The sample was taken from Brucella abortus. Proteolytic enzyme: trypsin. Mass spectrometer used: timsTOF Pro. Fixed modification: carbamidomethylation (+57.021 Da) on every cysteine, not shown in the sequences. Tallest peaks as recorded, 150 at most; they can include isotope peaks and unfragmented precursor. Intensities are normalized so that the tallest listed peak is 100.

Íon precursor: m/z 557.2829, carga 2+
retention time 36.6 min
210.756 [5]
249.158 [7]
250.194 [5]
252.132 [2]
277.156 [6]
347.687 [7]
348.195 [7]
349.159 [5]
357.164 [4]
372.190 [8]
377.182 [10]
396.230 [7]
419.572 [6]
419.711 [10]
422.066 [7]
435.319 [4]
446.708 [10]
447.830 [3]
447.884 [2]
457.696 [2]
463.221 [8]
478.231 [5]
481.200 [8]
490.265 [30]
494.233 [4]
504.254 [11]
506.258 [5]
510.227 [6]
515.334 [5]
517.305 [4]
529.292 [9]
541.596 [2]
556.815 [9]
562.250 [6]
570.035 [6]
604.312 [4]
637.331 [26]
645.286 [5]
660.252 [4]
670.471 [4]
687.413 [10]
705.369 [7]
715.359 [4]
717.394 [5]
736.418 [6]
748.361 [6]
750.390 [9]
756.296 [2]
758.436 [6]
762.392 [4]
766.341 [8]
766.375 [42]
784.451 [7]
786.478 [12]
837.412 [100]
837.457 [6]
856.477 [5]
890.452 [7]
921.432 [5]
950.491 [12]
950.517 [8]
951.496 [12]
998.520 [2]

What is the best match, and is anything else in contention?
YLAEFLSDR (very high, 99%)

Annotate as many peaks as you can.
a2 (249.158); b2 (277.156); b3 (348.195); y3 (377.182); int(FLSD) (463.221); y4 (490.265); y5 (637.331); y6-H2O (748.361); y6 (766.375); y7 (837.412); b8-H2O (921.432); y8 (950.491); y8 M+1 (951.496)

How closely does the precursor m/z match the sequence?
The theoretical value, m/z 557.2824, yields a relative error of +0.9 ppm.

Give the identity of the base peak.
The ion at m/z 837.412 is y7, corresponding to the last 7 residues (AEFLSDR), charge 1+.

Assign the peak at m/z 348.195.
Peak m/z 348.195 -> b3: the first 3 residues (YLA), charge 1+.

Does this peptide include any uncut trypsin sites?
No site was missed.